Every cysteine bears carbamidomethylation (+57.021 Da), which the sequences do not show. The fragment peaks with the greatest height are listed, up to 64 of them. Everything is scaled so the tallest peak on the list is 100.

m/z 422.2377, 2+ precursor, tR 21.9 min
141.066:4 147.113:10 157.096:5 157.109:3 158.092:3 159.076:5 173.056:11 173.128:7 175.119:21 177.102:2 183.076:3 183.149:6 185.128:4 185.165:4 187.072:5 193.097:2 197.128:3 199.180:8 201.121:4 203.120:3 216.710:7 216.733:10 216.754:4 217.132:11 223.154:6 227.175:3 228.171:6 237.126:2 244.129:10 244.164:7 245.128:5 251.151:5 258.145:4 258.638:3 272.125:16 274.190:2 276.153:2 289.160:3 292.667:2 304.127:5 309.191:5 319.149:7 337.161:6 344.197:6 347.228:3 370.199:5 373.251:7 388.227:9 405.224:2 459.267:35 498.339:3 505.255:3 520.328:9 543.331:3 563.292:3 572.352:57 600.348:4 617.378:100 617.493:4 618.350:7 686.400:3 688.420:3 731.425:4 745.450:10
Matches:
  DGVIAVNR, 99%
Modified residues: none | Chemical formula: C35H62N12O12 | Mass error: -0.2 ppm | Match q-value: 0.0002 | Protein match: Nidogen-2 (NID2, A7E306) | Residues: 1267-1274 | Observed mass: 842.461 Da | Residues the ladder does not order: D1-G2
Labelled peaks: y5 = 572.352, y4 = 459.267, y1 = 175.119, b3 = 272.125, b2 = 173.056, a3 = 244.129, y3 = 388.227, y2 = 289.160, y1-H2O = 157.109, y1-NH3 = 158.092

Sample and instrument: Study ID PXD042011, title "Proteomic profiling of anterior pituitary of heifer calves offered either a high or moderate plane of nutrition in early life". Sample from Bos taurus. Experimental condition: material: anterior pituitary; time: 21 weeks of age. The protease used was trypsin. These are HCD spectra acquired on Q Exactive HF.